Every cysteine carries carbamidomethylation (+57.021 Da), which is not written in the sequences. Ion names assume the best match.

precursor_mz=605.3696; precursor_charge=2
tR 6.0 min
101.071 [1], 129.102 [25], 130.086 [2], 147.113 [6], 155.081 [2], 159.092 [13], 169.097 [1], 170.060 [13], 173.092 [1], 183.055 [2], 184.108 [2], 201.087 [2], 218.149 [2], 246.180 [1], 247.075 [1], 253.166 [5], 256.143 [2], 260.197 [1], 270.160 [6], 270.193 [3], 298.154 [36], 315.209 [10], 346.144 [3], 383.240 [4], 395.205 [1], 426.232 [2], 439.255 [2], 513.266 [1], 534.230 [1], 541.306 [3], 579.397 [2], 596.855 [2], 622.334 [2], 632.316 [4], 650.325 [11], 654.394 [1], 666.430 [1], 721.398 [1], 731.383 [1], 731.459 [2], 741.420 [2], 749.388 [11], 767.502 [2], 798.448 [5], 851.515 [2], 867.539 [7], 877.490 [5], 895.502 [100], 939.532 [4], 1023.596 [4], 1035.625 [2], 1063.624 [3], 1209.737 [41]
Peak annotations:
147.11,y1 +K
218.15,y2 +A
270.19,b2 +LR
579.40,b5 +PLV
666.43,b6 +S
1063.62,b10
129.10,y1-H2O
130.09,y1-NH3
426.23,y4-NH3
253.17,b2-NH3
1035.63,a10
596.86,prec-NH3(2+)
1209.74,prec
101.07,imm(Q)
Peptide: LRPLVSTQPAK
Confidence: 90%
Modified residues: none
Molecular formula: C54H96N16O15
Theoretical neutral mass: 1208.7241 Da
Precursor mass error: +0.4 ppm
Share of listed intensity explained: 26%
Backbone bonds with an ion: 5 of 10

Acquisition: The digest was prepared with trypsin. Run on Orbitrap Fusion Lumos.